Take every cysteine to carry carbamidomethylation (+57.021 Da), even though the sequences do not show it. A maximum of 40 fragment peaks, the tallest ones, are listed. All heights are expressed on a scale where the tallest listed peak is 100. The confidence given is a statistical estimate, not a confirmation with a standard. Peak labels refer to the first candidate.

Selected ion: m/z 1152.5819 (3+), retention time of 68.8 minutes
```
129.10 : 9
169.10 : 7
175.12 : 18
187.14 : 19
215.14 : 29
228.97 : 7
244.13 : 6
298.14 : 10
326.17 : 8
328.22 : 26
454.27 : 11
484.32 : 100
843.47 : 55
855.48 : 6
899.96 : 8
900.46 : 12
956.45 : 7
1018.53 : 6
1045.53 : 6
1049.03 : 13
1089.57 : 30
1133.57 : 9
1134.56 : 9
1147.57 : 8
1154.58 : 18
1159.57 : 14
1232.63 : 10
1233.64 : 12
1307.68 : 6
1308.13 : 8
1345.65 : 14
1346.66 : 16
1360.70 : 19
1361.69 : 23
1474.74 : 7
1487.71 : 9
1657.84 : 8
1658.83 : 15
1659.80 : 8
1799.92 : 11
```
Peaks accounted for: none
Suggested sequence: not identified

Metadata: Conditions of this sample: organism: Metallosphaera javensis; material: whole cells; treatment: none (host monoculture). The enzyme used for digestion was trypsin. Instrument and fragmentation method: Orbitrap Exploris 480, HCD.